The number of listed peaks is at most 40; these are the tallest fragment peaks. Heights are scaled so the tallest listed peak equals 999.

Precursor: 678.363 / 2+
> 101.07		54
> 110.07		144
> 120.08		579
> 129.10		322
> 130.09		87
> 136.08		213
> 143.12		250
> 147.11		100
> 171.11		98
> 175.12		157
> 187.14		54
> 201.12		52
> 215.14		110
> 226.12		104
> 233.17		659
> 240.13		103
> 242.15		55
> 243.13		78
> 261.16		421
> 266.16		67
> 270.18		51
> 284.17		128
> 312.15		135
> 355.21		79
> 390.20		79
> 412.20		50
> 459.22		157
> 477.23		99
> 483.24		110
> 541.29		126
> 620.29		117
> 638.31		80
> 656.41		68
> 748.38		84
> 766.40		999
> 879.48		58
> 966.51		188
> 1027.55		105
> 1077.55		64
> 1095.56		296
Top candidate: FLESIPQWAHK
Conf.: 90%
Formula: C65H94N16O16
Calculated monoisotopic mass: 1354.7034 Da
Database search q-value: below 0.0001
Source protein: UDP-N-acetylglucosamine diphosphorylase (BJF96_g807, A0A2J8F5S4)
Protein positions: 365-375
Residues whose order the peaks leave open: F1-L2, P6-Q7
Explained peaks: y1 at 147.11 | y2 at 284.17 | y3 at 355.21 | y4 at 541.29 | y6 at 766.40 | y7 at 879.48 | y8 at 966.51 | y9 at 1095.56 | b2 at 261.16 | b3 at 390.20 | b4 at 477.23 | y1-H2O at 129.10 | y1-NH3 at 130.09 | y2-H2O at 266.16 | y9-H2O at 1077.55 | b4-H2O at 459.22 | a2 at 233.17 | int(SI) at 201.12 | int(LE-CO) at 215.14 | int(PQ) at 226.12 | int(LE) at 243.13 | int(PQW) at 412.20 | int(PQWA) at 483.24 | int(PQWAH) at 620.29 | imm Q at 101.07 | imm H at 110.07 | imm F at 120.08

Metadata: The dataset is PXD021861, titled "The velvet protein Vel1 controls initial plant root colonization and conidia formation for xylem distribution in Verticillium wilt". Species: Verticillium dahliae JR2. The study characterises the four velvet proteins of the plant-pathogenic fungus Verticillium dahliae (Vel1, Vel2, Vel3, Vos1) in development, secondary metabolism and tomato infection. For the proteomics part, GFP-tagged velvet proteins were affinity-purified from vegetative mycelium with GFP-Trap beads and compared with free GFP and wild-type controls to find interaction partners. Conditions of this sample: strain: JR2; material: mycelium; medium: potato dextrose medium; time: 72 h growth; extract: GFP-Trap affinity pull-down. Digestion: trypsin. Instrument of acquisition: Q Exactive HF. Charge deconvolution was applied to those fragments whose charge was readable.